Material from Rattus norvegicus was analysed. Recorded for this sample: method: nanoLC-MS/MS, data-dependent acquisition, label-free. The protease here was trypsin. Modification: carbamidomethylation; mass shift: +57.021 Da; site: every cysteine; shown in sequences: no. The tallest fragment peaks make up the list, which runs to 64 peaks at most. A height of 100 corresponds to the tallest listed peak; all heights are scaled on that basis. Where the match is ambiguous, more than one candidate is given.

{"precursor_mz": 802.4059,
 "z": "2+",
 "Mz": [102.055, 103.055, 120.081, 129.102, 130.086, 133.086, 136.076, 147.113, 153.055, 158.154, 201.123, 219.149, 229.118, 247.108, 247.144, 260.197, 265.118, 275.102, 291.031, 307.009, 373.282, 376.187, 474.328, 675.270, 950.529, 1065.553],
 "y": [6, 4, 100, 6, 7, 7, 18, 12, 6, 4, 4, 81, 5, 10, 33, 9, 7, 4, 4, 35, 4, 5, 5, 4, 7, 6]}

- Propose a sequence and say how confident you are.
  FVEYDGGNTFTILK
Match probability: 99%

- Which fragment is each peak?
  m/z 147.113: y1+
m/z 260.197: y2+
m/z 373.282: y3+
m/z 474.328: y4+
m/z 950.529: y9+
m/z 1065.553: y10+
m/z 247.144: b2+
m/z 376.187: b3+
m/z 129.102: y1-H2O+
m/z 130.086: y1-NH3+
m/z 219.149: a2+
m/z 201.123: internal-VE-CO
m/z 229.118: internal-VE
m/z 102.055: immonium E
m/z 120.081: immonium F
m/z 136.076: immonium Y

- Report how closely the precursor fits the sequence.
  The calculated m/z is 802.4038, so the error is +2.7 ppm.